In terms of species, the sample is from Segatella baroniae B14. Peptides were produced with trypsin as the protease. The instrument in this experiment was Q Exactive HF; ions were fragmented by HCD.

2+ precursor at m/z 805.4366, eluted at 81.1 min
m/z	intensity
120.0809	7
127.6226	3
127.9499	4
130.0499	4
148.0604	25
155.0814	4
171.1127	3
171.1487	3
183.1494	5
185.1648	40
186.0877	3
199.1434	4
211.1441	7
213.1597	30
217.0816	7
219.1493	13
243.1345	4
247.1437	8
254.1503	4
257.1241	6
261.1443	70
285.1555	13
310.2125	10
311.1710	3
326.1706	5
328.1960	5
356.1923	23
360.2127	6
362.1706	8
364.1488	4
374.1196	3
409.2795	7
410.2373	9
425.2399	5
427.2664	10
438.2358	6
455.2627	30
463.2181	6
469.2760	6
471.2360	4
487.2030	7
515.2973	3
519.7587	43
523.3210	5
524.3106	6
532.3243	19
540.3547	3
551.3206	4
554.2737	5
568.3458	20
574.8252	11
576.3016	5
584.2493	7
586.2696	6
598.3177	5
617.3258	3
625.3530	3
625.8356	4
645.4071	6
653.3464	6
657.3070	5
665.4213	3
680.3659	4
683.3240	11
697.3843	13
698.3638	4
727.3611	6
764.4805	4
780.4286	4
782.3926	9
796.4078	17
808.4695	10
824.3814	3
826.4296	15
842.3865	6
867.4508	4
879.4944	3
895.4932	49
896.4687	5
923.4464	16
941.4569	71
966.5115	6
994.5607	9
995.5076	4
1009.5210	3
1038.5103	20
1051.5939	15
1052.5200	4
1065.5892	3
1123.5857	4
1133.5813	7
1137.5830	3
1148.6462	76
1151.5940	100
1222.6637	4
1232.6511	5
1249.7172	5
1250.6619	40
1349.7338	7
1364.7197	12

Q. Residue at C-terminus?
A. E = glutamate.

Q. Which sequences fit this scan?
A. VGQAVLEEDPLVVIE
ID confidence: 99%

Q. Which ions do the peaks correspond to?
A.
130.0499 y1-H2O
148.0604 y1
171.1127 AV internal
171.1487 VV-CO internal
183.1494 PL-CO internal
185.1648 VL-CO internal
186.0877 GQ internal
199.1434 VV internal
211.1441 PL internal
213.1597 VL internal
243.1345 y2-H2O
257.1241 GQA internal
261.1443 y2
285.1555 b3
310.2125 PLV internal
326.1706 DPL internal
328.1960 a4
356.1923 b4
360.2127 y3
374.1196 EED internal
409.2795 PLVV internal
425.2399 DPLV internal
427.2664 a5
438.2358 b5-NH3
455.2627 b5
487.2030 LEED internal
551.3206 b6-NH3
568.3458 b6
680.3659 b7-NH3
697.3843 b7
826.4296 b8
923.4464 b9-H2O
941.4569 b9
1038.5103 b10
1133.5813 b11-H2O
1151.5940 b11
1222.6637 a12
1232.6511 b12-H2O
1250.6619 b12
1349.7338 b13
Likely co-fragmented peptide: VFDTPGVSYIPFIR, 2+, precursor 805.93. Ions: b2 247.1437, b3 362.1706, b4 463.2181, y4 532.3243, y5 645.4071, y6 808.4695, y9 1051.5939, y10 1148.6462, y12 1364.7197